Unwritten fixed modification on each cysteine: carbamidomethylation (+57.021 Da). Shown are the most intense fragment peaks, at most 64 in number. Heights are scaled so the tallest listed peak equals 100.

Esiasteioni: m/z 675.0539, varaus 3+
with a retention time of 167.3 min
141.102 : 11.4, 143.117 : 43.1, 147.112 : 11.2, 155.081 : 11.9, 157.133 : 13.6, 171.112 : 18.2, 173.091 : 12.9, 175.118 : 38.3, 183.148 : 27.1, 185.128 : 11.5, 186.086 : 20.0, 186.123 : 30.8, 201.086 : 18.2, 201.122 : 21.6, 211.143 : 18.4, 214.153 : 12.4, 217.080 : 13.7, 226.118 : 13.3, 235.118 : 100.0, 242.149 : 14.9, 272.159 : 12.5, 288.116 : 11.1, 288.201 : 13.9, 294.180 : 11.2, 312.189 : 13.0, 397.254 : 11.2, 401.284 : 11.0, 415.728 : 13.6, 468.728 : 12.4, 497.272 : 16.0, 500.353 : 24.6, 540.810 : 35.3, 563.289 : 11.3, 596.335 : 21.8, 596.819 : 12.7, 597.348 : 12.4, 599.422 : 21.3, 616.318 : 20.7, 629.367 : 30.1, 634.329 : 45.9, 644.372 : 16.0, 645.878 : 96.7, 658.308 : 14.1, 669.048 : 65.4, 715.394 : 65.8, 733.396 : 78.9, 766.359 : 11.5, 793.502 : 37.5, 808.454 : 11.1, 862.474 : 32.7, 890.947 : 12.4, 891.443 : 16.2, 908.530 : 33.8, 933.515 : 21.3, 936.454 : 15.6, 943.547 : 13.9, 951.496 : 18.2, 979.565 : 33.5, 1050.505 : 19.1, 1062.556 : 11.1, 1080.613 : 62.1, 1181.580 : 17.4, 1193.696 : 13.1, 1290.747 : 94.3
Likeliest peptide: HPGASLAVPITADGHVVLLR - 99%
Modified residues: none; Elemental formula: C91H151N27O25; Calculated mass: 2022.1374 Da; Error: +1.2 ppm; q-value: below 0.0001
Peak identities:
141.102 : 11.4 ?, 143.117 : 43.1 internal-AV-CO, 147.112 : 11.2 ?, 155.081 : 11.9 internal-PG, 157.133 : 13.6 internal-LA-CO, 171.112 : 18.2 internal-AV, 173.091 : 12.9 internal-TA, 175.118 : 38.3 y1, 183.148 : 27.1 internal-PI-CO, 185.128 : 11.5 internal-LA, 186.086 : 20.0 ?, 186.123 : 30.8 ?, 201.086 : 18.2 ?, 201.122 : 21.6 internal-SL, 211.143 : 18.4 internal-PI, 214.153 : 12.4 ?, 217.080 : 13.7 ?, 226.118 : 13.3 internal-PGA, 235.118 : 100.0 b2, 242.149 : 14.9 ?, 272.159 : 12.5 internal-ASL, 288.116 : 11.1 internal-TAD, 288.201 : 13.9 y2, 294.180 : 11.2 internal-PIT-H2O, 312.189 : 13.0 internal-PIT, 397.254 : 11.2 y7^2, 401.284 : 11.0 y3, 415.728 : 13.6 b9^2, 468.728 : 12.4 ?, 497.272 : 16.0 internal-PGASLA, 500.353 : 24.6 y4, 540.810 : 35.3 y10^2, 563.289 : 11.3 b6, 596.335 : 21.8 ?, 596.819 : 12.7 ?, 597.348 : 12.4 y11^2, 599.422 : 21.3 y5, 616.318 : 20.7 b7-H2O, 629.367 : 30.1 y19^3, 634.329 : 45.9 b7, 644.372 : 16.0 ?, 645.878 : 96.7 y12^2, 658.308 : 14.1 ?, 669.048 : 65.4 precursor-H2O^3, 715.394 : 65.8 ?, 733.396 : 78.9 b8, 766.359 : 11.5 ?, 793.502 : 37.5 y7, 808.454 : 11.1 ?, 862.474 : 32.7 ?, 890.947 : 12.4 ?, 891.443 : 16.2 ?, 908.530 : 33.8 y8, 933.515 : 21.3 ?, 936.454 : 15.6 ?, 943.547 : 13.9 ?, 951.496 : 18.2 ?, 979.565 : 33.5 y9, 1050.505 : 19.1 ?, 1062.556 : 11.1 ?, 1080.613 : 62.1 y10, 1181.580 : 17.4 ?, 1193.696 : 13.1 y11, 1290.747 : 94.3 y12

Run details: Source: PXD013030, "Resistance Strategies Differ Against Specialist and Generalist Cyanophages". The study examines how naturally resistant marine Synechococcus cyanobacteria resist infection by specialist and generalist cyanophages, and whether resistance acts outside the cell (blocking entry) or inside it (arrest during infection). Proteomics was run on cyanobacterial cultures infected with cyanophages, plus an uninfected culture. Sample details: organism: Synechococcus; treatment: cyanophage infection. Enzyme: trypsin. MS instrument: Q Exactive | fragmentation: HCD.